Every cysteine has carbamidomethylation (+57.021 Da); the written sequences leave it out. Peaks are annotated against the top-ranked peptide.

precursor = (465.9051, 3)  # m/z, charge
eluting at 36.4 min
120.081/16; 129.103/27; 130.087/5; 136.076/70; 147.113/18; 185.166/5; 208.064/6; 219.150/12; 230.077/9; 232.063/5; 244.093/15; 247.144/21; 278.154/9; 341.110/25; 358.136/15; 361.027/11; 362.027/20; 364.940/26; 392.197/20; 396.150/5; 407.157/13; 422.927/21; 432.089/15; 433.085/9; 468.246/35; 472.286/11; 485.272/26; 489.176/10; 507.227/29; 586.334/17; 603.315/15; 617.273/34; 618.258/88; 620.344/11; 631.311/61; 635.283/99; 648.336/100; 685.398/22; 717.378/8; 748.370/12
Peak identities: y1 +K 147.113, y2 +M 278.154, y3 +N 392.197, y4 +D 507.227, y5 +Q 635.283, y6 +I 748.370, b4 485.272, b5 +Y 648.336, y1-H2O 129.103, y1-NH3 130.087, y5-H2O 617.273, y5-NH3 618.258, b4-NH3 468.246, b5-NH3 631.311, a5 620.344, int(DN) 230.077, int(EN) 244.093, int(QDN) 358.136, int(ENY) 407.157, int(QDNM) 489.176, Y immonium 136.076
Best match: KLENYIQDNMK, probability 99%
Modifications: none | Molecular formula: C60H98N16O20S | Calculated monoisotopic mass: 1394.6864 Da | Precursor error: +5.1 ppm | Source protein: Angiopoietin-2 (ANGPT2, O15123) | Observed mass: 1394.693 Da

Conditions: In terms of species, the sample is from Homo sapiens. Which fragmentation method? HCD.